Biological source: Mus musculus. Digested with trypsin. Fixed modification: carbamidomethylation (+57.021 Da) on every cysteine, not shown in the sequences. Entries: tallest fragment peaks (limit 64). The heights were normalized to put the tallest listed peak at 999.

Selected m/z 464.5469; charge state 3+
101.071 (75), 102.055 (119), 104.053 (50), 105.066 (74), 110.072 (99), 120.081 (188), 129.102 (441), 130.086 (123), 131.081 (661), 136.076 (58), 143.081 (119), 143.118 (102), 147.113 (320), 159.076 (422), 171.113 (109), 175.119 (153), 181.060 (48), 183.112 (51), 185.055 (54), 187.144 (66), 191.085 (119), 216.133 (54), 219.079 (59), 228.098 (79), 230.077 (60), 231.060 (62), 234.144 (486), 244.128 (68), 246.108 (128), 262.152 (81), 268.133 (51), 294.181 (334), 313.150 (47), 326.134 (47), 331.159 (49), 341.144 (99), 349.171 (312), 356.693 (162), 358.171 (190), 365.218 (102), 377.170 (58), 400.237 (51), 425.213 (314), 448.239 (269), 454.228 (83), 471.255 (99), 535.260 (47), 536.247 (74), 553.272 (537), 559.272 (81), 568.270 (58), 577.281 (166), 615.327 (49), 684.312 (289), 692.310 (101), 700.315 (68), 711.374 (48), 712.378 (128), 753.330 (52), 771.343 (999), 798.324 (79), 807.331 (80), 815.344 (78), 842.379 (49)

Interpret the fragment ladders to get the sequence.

From precursor m/z 464.5469 and charge 3+, the neutral mass comes to 1390.619 Da.

y series (read from the C-terminus; start 19.018, water plus a proton):
y1 147.113: +128.095 = K
y2 234.144: +87.031 = S
y3 349.171: +115.027 = D
y4 448.239: +99.068 = V
y5 577.281: +129.042 = E
y6 692.310: +115.029 = D
y7 807.331: +115.021 = D
Step from the final y ion to the whole peptide (MH+): 584.30 = a gap, not read here

b series, reading in from the N-terminus, initial value a proton (1.007):
b2 244.128: +243.121 = a mass that would fit D + K, or G + W, or R + S
b3 358.171: +114.043 = N
b4 471.255: +113.084 = L/I
b? 815.344: +344.089 = a gap, not read here

Joining the ladders at b 471.255 and y 807.331: 114.05 = N

What the steps support is [243.121 Da]NLNDDEVDSK; they leave the rest open. Any L could be I.

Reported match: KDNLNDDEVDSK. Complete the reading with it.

The gap of 243.121 is KD, calculated 243.122.
The whole peptide comes to 1390.621 Da, against 1390.619 measured.

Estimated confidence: confident
Peak assignments:
- E immonium, 102.055
- y(1)-H2O, 129.102
- y(1)-NH3, 130.086
- y(1), 147.113
- a(2), 216.133
- y(2), 234.144
- b(2), 244.128
- y(3)-H2O, 331.159
- b(3)-NH3, 341.144
- y(3), 349.171
- b(3), 358.171
- y(4), 448.239
- b(4)-NH3, 454.228
- b(4), 471.255
- y(5)-H2O, 559.272
- b(5)-NH3, 568.270
- y(5), 577.281
- y(6), 692.310
- b(7)-NH3, 798.324
- y(7), 807.331
- b(7), 815.344
Probably mixed in: SASMQYSR/2 at m/z 465.21, with b(2) 159.076, y(1) 175.119, b(3) 246.108, y(2) 262.152, y(3) 425.213, y(4) 553.272, y(5) 684.312, y(6) 771.343, y(7) 842.379